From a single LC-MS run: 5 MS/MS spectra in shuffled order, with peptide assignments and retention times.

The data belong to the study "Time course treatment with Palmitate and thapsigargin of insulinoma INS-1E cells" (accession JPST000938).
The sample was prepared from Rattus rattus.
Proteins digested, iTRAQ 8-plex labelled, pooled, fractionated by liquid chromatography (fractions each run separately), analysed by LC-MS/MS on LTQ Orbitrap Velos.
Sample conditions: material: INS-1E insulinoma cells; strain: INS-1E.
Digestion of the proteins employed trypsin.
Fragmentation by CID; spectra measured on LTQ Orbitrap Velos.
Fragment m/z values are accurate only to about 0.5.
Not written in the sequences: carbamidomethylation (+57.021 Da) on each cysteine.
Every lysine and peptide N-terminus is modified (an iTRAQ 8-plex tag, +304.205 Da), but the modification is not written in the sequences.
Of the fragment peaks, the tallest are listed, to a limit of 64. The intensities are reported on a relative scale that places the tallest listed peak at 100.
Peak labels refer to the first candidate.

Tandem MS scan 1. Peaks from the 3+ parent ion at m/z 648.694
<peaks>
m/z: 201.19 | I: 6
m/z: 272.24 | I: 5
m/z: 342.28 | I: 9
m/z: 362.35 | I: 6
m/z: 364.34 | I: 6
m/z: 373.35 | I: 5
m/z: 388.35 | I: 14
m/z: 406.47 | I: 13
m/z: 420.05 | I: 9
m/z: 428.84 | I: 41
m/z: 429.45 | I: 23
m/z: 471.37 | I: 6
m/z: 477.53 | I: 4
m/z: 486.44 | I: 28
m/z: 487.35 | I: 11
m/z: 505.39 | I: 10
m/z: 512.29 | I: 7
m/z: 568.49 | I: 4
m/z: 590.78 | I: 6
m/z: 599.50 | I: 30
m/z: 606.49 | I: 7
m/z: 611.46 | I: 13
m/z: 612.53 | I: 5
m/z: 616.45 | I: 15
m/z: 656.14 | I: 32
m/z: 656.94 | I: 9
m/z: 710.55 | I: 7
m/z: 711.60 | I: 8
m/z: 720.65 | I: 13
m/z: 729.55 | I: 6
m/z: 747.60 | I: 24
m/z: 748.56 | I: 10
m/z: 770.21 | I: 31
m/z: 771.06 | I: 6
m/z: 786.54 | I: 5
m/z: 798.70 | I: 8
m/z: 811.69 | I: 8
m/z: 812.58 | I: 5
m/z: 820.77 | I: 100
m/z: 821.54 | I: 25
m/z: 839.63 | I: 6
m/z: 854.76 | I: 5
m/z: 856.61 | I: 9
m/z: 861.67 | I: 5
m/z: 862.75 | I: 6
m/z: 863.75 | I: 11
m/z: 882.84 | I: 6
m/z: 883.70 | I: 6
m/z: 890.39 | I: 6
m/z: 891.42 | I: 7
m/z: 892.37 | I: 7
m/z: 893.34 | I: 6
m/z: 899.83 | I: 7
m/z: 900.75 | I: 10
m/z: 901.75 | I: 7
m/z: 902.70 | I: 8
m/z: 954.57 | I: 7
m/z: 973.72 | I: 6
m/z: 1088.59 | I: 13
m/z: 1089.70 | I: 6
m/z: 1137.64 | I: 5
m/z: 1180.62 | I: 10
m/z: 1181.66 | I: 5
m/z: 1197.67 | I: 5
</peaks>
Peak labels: 272.24 y(2) +PR, 373.35 y(3) +T, 364.34 y(6)++ +VVR, 856.61 y(7) +E, 428.84 y(7)++, 486.44 y(8)++ +D, 1197.67 y(10) +PE, 599.50 y(10)++, 656.14 y(11)++ +I, 720.65 y(12)++ +E, 770.21 y(13)++ +V, 406.47 b(1) +T, 505.39 b(2) +V, 747.60 b(4) +EI, 973.72 b(6) +PE, 1088.59 b(7) +D, 786.54 b(11)++, 611.46 y(5)-NH3, 710.55 y(6)-NH3, 420.05 y(7)-H2O++, 1180.62 y(10)-NH3, 711.60 y(12)-H2O++, 616.45 b(3)-H2O, 729.55 b(4)-H2O, 606.49 a(3), 612.53 y(5)-NH3 isotope, 748.56 b(4) isotope, 1089.70 b(7) isotope, 1181.66 y(10)-NH3 isotope
Peptide matches:
1. TVEIPEDEVVRTPR [99%]
Eluted at 41.9 min

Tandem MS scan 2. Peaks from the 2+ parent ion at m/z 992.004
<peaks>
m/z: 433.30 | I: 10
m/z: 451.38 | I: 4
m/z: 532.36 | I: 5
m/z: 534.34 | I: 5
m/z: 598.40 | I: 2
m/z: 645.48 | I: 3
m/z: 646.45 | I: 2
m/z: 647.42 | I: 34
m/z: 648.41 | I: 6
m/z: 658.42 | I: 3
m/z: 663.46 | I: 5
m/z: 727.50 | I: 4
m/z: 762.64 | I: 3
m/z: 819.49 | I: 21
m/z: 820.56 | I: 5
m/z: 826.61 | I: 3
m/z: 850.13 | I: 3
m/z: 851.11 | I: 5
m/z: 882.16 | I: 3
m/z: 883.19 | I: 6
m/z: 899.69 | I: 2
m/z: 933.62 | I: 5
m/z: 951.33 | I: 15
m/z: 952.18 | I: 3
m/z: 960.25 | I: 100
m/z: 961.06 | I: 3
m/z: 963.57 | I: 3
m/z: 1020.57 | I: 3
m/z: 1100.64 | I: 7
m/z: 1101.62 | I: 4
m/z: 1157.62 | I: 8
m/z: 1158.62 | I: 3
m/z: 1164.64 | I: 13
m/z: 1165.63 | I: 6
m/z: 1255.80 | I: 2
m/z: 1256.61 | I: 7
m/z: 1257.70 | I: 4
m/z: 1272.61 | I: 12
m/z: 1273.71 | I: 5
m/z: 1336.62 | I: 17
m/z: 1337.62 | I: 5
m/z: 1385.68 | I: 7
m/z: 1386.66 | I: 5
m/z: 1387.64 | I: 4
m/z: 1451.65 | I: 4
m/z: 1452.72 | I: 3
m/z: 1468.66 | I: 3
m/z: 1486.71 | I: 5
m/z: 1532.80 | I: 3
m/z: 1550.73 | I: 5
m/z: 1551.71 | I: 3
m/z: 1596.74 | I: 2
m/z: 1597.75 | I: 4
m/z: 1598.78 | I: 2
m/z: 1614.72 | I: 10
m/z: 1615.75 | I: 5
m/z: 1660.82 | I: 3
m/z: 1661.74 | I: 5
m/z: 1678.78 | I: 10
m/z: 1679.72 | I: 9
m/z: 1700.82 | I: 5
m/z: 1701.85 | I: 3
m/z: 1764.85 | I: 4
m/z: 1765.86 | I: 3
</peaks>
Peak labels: 451.38 y(1) +K, 598.40 y(2) +M(+15.99), 727.50 y(3) +E, 826.61 y(4) +V, 963.57 y(5) +H, 1164.64 y(7) +NS, 1336.62 y(9) +GD, 1451.65 y(10) +D, 1550.73 y(11) +V, 433.30 b(1) +Q, 532.36 b(2) +V, 647.42 b(3) +D, 819.49 b(5) +GD, 933.62 b(6) +N, 1020.57 b(7) +S, 1157.62 b(8) +H, 1256.61 b(9) +V, 1385.68 b(10) +E, 648.41 b(3) isotope, 820.56 b(5) isotope, 1158.62 b(8) isotope, 1165.63 y(7) isotope, 1257.70 b(9) isotope, 1337.62 y(9) isotope, 1386.66 b(10) isotope, 1452.72 y(10) isotope, 1551.71 y(11) isotope
Peptide matches:
1. QVDGDNSHVEM(+15.99)K [99%]
Eluted at 19.9 min

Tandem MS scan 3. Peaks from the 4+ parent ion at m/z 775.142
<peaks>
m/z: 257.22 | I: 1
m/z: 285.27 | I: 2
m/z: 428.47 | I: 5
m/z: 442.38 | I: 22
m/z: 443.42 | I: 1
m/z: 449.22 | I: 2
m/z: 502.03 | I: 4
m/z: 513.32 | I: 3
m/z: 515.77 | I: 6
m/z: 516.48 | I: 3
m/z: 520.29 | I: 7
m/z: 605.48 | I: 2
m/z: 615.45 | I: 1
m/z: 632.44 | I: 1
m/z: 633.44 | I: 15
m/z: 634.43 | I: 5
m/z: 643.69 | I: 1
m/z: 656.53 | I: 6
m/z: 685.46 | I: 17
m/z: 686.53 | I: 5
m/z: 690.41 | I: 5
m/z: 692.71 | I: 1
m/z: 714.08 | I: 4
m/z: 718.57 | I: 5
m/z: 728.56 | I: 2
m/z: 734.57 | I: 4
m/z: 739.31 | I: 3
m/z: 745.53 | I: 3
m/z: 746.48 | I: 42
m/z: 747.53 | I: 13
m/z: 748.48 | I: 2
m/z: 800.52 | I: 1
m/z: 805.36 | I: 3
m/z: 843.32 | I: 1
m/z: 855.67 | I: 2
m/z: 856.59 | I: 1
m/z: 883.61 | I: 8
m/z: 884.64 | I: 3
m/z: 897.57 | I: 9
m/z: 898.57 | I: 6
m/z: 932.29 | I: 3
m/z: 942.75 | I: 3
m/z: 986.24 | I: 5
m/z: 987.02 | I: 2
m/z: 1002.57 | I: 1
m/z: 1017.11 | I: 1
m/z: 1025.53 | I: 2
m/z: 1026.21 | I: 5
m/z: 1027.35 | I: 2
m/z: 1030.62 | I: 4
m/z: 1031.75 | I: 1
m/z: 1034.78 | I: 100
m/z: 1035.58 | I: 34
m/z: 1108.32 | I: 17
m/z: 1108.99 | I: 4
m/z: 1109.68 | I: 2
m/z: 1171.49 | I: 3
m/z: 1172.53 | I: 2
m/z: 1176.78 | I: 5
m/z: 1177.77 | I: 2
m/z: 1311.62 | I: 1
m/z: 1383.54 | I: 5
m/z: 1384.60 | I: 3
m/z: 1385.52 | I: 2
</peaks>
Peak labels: 513.32 y(4), 685.46 y(6) +AT, 897.57 y(8) +PD, 656.53 y(11)++ +REE, 714.08 y(12)++ +D, 942.75 y(16)++, 986.24 y(17)++ +S, 1034.78 y(18)++ +P, 1108.32 y(19)++ +F, 1176.78 y(20)++ +H, 520.29 b(2) +TN, 633.44 b(3) +L, 746.48 b(4) +L, 883.61 b(5) +H, 442.38 b(5)++, 1030.62 b(6) +F, 515.77 b(6)++, 728.56 b(4)-H2O, 1109.68 b(7)-H2O, 634.43 b(3) isotope, 686.53 y(6) isotope, 747.53 b(4) isotope, 884.64 b(5) isotope, 898.57 y(8) isotope, 1031.75 b(6) isotope
Peptide matches:
1. TNLLHFPSAQEEDREEPDATPQLR [99%]
Eluted at 48.5 min

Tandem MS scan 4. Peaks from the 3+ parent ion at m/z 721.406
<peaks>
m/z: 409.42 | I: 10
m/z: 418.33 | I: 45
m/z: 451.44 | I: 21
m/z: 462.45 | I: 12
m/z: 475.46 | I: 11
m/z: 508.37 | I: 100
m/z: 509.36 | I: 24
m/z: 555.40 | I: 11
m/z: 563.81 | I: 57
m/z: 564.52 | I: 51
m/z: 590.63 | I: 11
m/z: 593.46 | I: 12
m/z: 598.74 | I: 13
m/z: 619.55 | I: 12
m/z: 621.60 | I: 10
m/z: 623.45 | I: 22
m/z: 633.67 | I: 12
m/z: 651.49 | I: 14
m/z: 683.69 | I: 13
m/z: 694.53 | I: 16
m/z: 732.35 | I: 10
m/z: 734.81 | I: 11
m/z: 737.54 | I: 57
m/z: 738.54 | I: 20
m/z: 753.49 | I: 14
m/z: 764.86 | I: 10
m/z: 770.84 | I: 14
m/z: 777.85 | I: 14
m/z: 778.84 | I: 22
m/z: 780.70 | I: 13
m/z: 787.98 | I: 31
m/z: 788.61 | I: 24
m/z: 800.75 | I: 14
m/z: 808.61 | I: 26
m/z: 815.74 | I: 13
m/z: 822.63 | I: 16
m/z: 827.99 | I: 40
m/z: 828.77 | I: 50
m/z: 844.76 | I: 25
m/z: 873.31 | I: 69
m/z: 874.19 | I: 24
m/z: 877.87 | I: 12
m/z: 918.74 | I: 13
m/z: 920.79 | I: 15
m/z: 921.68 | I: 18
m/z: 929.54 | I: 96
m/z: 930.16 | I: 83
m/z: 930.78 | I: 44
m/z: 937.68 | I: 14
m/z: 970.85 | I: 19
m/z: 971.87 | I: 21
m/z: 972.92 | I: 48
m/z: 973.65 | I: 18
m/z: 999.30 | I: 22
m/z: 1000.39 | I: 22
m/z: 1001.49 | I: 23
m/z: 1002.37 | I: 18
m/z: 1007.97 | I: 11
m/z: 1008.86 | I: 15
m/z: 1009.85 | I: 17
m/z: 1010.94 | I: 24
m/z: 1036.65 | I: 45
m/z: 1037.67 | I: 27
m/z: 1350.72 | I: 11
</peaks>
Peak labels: 409.42 y(3) +FSR, 508.37 y(4) +V, 623.45 y(5) +D, 694.53 y(6) +A, 563.81 y(7)++ +K, 621.60 y(8)++ +D, 844.76 y(12)++, 873.31 y(13)++ +G, 418.33 b(1) +L, 475.46 b(2) +G, 737.54 b(4) +FD, 808.61 b(5) +A, 921.68 b(6) +I, 1036.65 b(7) +D, 827.99 b(10)++ +KAD, 877.87 b(11)++ +V, 770.84 b(9)++ or y(11)++, 509.36 y(4) isotope, 738.54 b(4) isotope, 1037.67 b(7) isotope
Peptide matches:
1. LGFDAIDKADVFSR [99%]
Eluted at 54.2 min

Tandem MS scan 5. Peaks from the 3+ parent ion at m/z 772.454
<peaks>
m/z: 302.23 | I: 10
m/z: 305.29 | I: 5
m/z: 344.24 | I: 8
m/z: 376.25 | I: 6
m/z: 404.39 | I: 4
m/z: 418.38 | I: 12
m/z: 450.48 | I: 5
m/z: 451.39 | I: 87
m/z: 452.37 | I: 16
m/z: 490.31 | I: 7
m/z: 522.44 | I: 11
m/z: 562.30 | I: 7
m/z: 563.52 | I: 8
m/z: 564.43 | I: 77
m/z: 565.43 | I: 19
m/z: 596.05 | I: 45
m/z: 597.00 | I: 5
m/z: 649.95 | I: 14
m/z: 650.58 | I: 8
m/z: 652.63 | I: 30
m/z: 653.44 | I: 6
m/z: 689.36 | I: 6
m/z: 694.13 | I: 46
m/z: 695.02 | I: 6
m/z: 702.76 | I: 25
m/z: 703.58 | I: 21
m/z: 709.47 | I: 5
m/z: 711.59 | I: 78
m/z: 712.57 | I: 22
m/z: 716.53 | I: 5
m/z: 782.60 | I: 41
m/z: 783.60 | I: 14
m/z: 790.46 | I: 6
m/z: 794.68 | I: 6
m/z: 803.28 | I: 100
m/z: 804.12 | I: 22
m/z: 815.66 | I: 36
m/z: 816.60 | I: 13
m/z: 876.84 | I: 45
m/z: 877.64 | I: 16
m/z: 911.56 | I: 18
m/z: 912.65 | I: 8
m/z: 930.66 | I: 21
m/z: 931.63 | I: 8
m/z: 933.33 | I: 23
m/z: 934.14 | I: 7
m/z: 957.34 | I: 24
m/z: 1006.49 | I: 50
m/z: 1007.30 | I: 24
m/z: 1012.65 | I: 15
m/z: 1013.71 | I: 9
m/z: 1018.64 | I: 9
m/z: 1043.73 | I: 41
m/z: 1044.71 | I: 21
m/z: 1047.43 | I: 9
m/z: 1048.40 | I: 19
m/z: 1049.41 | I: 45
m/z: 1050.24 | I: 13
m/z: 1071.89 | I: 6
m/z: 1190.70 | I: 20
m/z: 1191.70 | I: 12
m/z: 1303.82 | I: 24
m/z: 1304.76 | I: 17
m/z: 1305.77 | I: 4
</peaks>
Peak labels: 451.39 y(1) +K, 564.43 y(2) +L, 711.59 y(3) +F, 782.60 y(4) +A, 911.56 y(5) +E, 1012.65 y(6) +T, 563.52 y(7)++ +I, 418.38 b(1) +I, 815.66 b(5), 930.66 b(6) +D, 1043.73 b(7) +I, 522.44 b(7)++, 1190.70 b(8) +M(+15.99), 596.05 b(8)++, 1303.82 b(9) +I, 652.63 b(9)++, 803.28 b(12)++ +TEA, 876.84 b(13)++ +F, 933.33 b(14)++ +L, 452.37 y(1) isotope, 565.43 y(2) isotope, 712.57 y(3) isotope, 783.60 y(4) isotope, 816.60 b(5) isotope, 931.63 b(6) isotope, 1013.71 y(6) isotope, 1044.71 b(7) isotope, 1191.70 b(8) isotope, 1304.76 b(9) isotope
Peptide matches:
1. IGNLIDIM(+15.99)ITEAFLK [99%]
Eluted at 69.1 min